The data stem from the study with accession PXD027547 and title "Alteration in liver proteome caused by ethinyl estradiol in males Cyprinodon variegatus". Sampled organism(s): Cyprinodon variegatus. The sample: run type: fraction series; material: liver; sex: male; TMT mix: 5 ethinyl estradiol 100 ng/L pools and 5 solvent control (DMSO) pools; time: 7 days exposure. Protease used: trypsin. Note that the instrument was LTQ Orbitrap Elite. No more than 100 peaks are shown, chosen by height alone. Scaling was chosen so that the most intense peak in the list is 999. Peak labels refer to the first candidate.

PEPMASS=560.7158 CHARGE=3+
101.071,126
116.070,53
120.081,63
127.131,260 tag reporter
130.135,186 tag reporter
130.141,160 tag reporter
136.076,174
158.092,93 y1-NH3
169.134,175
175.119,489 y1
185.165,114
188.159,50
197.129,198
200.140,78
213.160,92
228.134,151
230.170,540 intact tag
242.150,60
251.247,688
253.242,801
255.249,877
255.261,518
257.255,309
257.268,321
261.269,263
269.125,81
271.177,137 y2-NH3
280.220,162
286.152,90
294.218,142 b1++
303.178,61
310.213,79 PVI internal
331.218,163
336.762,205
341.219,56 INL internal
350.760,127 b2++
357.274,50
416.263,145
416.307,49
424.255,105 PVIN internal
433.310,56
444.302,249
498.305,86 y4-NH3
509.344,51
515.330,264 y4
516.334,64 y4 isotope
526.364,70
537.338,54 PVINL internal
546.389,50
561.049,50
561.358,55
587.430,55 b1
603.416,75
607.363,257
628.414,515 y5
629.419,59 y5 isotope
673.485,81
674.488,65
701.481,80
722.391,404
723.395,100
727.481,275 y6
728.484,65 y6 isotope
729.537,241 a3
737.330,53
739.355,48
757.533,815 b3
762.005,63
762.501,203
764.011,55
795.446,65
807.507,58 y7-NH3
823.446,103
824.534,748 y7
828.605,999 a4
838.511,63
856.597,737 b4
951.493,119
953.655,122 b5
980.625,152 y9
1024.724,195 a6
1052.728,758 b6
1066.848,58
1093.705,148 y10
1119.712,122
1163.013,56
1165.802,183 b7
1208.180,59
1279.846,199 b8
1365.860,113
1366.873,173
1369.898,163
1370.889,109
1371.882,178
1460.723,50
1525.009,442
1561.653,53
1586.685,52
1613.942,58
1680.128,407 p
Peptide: (tmt)-K(tmt)LGVPVINLLR (prob. 0.99)
Modifications: a TMT 6/10/11-plex tag on the N-terminus and a TMT 6/10/11-plex tag on K1
Calculated mass: 1679.1227 Da
Share of listed intensity explained: 48%
Neutral mass: 1679.126 Da